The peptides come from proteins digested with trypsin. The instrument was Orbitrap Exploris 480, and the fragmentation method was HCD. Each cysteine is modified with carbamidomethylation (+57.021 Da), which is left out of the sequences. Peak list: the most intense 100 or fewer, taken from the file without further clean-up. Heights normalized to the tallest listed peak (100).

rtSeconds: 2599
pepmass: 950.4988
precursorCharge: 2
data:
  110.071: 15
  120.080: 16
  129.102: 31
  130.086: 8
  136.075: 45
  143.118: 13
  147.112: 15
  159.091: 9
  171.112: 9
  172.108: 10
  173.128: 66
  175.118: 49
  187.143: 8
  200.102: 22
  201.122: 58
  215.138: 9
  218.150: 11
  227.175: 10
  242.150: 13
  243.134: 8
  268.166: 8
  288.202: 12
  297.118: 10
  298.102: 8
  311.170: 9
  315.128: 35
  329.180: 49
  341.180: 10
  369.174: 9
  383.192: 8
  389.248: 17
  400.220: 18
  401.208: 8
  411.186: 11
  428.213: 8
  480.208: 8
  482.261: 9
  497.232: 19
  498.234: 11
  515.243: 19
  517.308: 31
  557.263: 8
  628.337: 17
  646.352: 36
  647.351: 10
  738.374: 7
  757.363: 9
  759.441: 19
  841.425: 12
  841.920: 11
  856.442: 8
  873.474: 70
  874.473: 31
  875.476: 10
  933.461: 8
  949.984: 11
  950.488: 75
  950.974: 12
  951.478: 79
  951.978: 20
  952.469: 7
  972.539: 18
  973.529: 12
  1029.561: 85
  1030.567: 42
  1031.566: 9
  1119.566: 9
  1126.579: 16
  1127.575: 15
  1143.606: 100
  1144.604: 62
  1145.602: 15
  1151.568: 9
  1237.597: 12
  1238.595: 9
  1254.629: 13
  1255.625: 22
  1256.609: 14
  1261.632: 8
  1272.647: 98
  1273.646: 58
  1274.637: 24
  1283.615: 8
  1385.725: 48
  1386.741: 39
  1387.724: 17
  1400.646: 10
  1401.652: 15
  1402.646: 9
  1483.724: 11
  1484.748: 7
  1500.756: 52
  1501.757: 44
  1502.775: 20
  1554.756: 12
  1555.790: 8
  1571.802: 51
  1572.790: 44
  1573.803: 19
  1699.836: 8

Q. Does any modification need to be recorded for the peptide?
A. No modifications to list.

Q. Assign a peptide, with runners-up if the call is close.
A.
  SLQADLENGVNLEQTIR (99%)

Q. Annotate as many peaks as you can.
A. [(172.108, "int(QA-CO)"), (173.128, "a2"), (175.118, "y1"), (187.143, "int(TI-CO)"), (200.102, "int(QA)"), (201.122, "b2"), (215.138, "int(TI)"), (242.150, "int(LQ)"), (243.134, "int(LE)"), (288.202, "y2"), (311.170, "b3-H2O"), (315.128, "int(QAD)"), (329.180, "b3"), (383.192, "b4-NH3"), (389.248, "y3"), (400.220, "b4"), (428.213, "int(LQAD)"), (497.232, "b5-H2O"), (498.234, "b5-H2O isotope"), (515.243, "b5"), (517.308, "y4"), (628.337, "b6"), (646.352, "y5"), (647.351, "y5 isotope"), (757.363, "b7"), (759.441, "y6"), (841.425, "y15-H2O++"), (841.920, "y15-H2O++ isotope"), (856.442, "y7-NH3"), (873.474, "y7"), (874.473, "y7 isotope"), (875.476, "y7 2nd isotope"), (950.488, "precursor++"), (972.539, "y8"), (1029.561, "y9"), (1030.567, "y9 isotope"), (1031.566, "y9 2nd isotope"), (1126.579, "y10-NH3"), (1127.575, "y10-NH3 isotope"), (1143.606, "y10"), (1144.604, "y10 isotope"), (1145.602, "y10 2nd isotope"), (1237.597, "b12-NH3"), (1238.595, "b12-NH3 isotope"), (1254.629, "b12"), (1255.625, "y11-NH3"), (1272.647, "y11"), (1273.646, "y11 isotope"), (1385.725, "y12"), (1483.724, "y13-NH3"), (1500.756, "y13"), (1501.757, "y13 isotope"), (1554.756, "y14-NH3"), (1571.802, "y14"), (1699.836, "y15")]

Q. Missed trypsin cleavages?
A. Missed cleavages: none.

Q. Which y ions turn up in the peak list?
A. y1, y2, y3, y4, y5, y6, y7, y8, y9, y10, y11, y12, y13, y14 and y15.